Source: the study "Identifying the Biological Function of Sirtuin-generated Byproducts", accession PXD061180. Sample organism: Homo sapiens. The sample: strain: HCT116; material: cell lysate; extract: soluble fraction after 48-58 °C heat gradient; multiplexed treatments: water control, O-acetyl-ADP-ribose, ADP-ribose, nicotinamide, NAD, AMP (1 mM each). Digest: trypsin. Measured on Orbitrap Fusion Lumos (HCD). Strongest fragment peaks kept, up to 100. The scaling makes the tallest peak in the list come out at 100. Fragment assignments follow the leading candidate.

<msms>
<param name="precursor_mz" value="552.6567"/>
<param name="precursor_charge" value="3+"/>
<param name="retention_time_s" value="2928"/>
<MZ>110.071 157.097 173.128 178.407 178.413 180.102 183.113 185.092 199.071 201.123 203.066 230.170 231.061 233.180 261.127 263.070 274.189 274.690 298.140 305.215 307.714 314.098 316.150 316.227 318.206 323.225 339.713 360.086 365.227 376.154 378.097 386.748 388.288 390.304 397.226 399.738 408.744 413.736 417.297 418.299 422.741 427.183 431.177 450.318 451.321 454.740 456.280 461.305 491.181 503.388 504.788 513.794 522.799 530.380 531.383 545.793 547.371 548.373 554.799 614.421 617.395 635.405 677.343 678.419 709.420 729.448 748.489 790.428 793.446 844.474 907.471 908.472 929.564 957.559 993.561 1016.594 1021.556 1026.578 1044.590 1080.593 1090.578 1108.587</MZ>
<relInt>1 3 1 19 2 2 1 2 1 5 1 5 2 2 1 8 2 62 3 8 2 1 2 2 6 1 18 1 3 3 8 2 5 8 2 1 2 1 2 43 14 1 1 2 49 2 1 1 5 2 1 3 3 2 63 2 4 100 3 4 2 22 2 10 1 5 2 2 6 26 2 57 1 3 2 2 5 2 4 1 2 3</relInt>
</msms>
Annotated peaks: y1+ 451.321; y2+ 548.373; y2++ 274.690; y3+ 635.405; y3++ 318.206; y4+ 748.489; b1+ 418.299; b2+ 531.383; b3+ 678.419; b4+ 793.446; b5+ 908.472; b6+ 1021.556; b7+ 1108.587; y3-H2O+ 617.395; b3-CH4SO+ 614.421; b4-CH4SO+ 729.448; b5-CH4SO+ 844.474; b6-CH4SO+ 957.559; b7-CH4SO+ 1044.590; b7-H2O+ 1090.578; a1+ 390.304; a2+ 503.388; a6+ 993.561; a7+ 1080.593; internal SP-CO 157.097; internal LS-CO 173.128; internal LS-H2O 183.113; internal SP 185.092; internal LS 201.123; internal DD-CO 203.066; internal DD 231.061; internal LM(+15.99) 261.127; internal M(+15.99)D 263.070; internal DLS-H2O 298.140; internal DLS 316.150; internal LM(+15.99)D 376.154; internal M(+15.99)DD 378.097; internal DDLS 431.177; internal LM(+15.99)DD 491.181; cleaved tag 305.215
Suggested sequence: (+304.21)-ILM(+15.99)DDLSPK(+304.21)
Confidence: firm, 99%
Mods: a TMTpro tag on the N-terminus, oxidation on M3 and a TMTpro tag on K9 | Formula: C61[13C]14H128N12[15N]4O22S | Intensity explained: 81% | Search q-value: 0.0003 | Protein: PABIR family member 2 (PABIR2, Q7Z309) | Precursor neutral mass: 1654.948 Da | Specificity: one end was not made by the enzyme | Order taken from the database: none